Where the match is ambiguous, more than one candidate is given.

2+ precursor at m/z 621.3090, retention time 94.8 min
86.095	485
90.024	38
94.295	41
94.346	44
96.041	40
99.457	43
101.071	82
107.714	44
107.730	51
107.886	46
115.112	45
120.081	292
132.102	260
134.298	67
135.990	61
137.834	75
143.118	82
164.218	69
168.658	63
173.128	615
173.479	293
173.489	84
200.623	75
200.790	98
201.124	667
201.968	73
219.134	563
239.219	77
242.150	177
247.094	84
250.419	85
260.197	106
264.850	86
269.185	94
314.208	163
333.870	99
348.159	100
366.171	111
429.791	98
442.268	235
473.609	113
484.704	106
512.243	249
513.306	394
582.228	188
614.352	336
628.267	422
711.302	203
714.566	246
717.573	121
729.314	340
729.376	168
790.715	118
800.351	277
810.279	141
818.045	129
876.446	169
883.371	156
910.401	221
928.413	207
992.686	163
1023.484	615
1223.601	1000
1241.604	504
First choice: SLLQATDFM(ox)SL
Confidence in the match: 0.99
Mods: oxidation on M9
Share of listed intensity explained: 61%
Bond coverage: 9 of 10
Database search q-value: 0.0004
Source protein: Thy-1 membrane glycoprotein (THY1, P04216)
Residues: 151-161
Taxon: Homo sapiens
Neutral mass: 1240.603 Da
Residues the ladder does not order: S1-L2
Fragment assignments: b2 201.124; b9 1023.484; a2 173.128; y2 219.134; precursor 1241.604; immonium L/I 86.095; y5 628.267; b5 513.306; y6 729.314; b6 614.352; immonium F 120.081; y7 800.351; y1 132.102; b4 442.268; y8-H2O 910.401; y8 928.413; y6-H2O 711.302; int. LQ 242.150; b8 876.446; b7 729.376; b3 314.208; y3 366.171; y3-H2O 348.159; immonium Q 101.071

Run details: Derived from Homo sapiens. No protease digestion was performed before the peptides were measured. Analysis was carried out on Orbitrap Fusion.